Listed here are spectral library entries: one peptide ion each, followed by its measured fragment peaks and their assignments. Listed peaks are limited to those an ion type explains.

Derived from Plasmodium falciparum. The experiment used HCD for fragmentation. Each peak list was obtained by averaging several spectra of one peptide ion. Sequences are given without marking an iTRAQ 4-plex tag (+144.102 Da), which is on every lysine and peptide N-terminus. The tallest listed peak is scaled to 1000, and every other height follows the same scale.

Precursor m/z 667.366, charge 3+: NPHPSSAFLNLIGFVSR
[110.072:118] immonium H;
[145.108:83] intact tag;
[157.097:64] internal PS-CO;
[167.081:53] internal PS-H2O;
[175.119:92] y1;
[185.092:43] internal PS;
[187.108:54] internal VS;
[207.124:102] internal PH-CO;
[228.134:140] internal LN;
[235.119:47] internal PH;
[259.152:120] b1;
[330.172:97] b5-H2O++;
[339.178:104] b5++;
[361.219:46] y3;
[373.689:157] b6-H2O++;
[382.694:69] b6++;
[409.208:340] b7-H2O++;
[418.213:209] b7++;
[465.270:222] a3;
[490.276:76] y4-H2O;
[491.747:230] b8++;
[493.265:523] b3;
[508.288:116] y4;
[548.286:113] b9++;
[565.310:1000] y5;
[596.802:58] b10-NH3++;
[605.311:436] b10++;
[661.853:115] b11++;
[678.395:663] y6;
[791.479:156] y7;
[817.410:48] b7-H2O;
[835.420:88] b7;
[905.522:272] y8;
[982.489:80] b8;
[1018.607:69] y9
Confidence in the match: confident

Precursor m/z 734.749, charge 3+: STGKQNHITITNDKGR
[110.071:132] immonium H;
[145.109:87] intact tag;
[204.146:41] a1;
[232.142:91] b1;
[252.673:319] y3++;
[395.738:45] b5++;
[452.759:212] b6++;
[504.338:327] y3;
[521.288:1000] b7++;
[524.798:68] y8++;
[577.830:305] b8++;
[628.352:78] b9++;
[628.857:94] b9++ isotope;
[649.872:154] y10++;
[728.744:315] parent-H2O+++;
[729.077:564] parent-NH3+++;
[834.456:267] y6;
[947.542:202] y7;
[986.053:100] b14++;
[1041.564:80] b7;
[1048.587:787] y8;
[1161.672:200] y9;
[1298.735:138] y10
Confidence in the match: confident

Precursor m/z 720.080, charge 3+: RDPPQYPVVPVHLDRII
[110.072:200] immonium H;
[136.076:263] immonium Y;
[145.108:74] intact tag;
[169.134:188] internal PV-CO;
[197.129:224] internal PV;
[226.119:32] internal PQ;
[296.198:67] internal PVV;
[305.676:45] b4++;
[323.172:43] internal PPQ;
[334.188:52] internal PVH;
[369.705:341] b5++;
[383.733:322] y6++;
[401.288:163] y3;
[416.238:343] b2;
[433.267:47] y7++;
[451.237:495] b6++;
[481.794:271] y8++;
[486.234:40] internal PPQY;
[499.764:372] b7++;
[516.316:79] y4;
[531.329:64] y9++;
[549.298:387] b8++;
[598.832:123] b9++;
[629.398:221] y5;
[682.357:66] internal PPQYPV;
[710.411:42] a5;
[718.402:39] internal PVHLDR;
[738.404:275] b5;
[766.459:244] y6;
[865.531:99] y7;
[872.004:44] y15++;
[872.511:55] y15++ isotope;
[873.472:158] a6;
[901.467:368] b6;
[962.581:1000] y8;
[1061.651:120] y9;
[1069.597:103] a8;
[1097.589:118] b8;
[1160.717:49] y10;
[1168.663:134] a9;
[1196.658:105] b9;
[1257.770:129] y11
Confidence in the match: confident

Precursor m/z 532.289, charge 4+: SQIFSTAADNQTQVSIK
[101.072:127] immonium Q;
[143.082:42] internal AA;
[145.109:233] intact tag;
[173.093:35] internal TA;
[173.130:72] internal SI-CO;
[183.114:36] internal SI-H2O;
[201.125:39] internal SI;
[212.104:48] internal QT-H2O;
[230.079:64] internal DN;
[230.115:126] internal QT;
[243.110:42] internal NQ;
[291.217:1000] y1;
[360.203:335] b2;
[404.302:260] y2;
[445.293:85] a3;
[473.288:488] b3;
[491.335:446] y3;
[590.404:180] y4;
[620.358:141] b4;
[689.378:84] b5-H2O;
[701.438:45] y5-NH3;
[718.464:44] y5;
[790.429:48] b6-H2O;
[819.513:38] y6
Confidence in the match: confident

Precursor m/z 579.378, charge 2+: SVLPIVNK
[145.109:805] intact tag;
[183.149:220] internal LP-CO;
[204.146:145] a1;
[211.144:239] internal LP;
[232.141:725] b1;
[291.215:744] y1;
[303.215:266] a2;
[310.213:89] internal VLP;
[313.200:91] b2-H2O;
[331.210:1000] b2;
[357.736:33] y5++;
[388.232:134] y2-NH3;
[405.259:691] y2;
[416.300:237] a3;
[424.256:39] internal PIVN;
[444.295:390] b3;
[487.300:32] y3-NH3;
[504.328:510] y3;
[617.412:108] y4;
[654.433:31] b5;
[697.438:89] y5-NH3;
[714.465:701] y5;
[827.549:80] y6
Confidence in the match: confident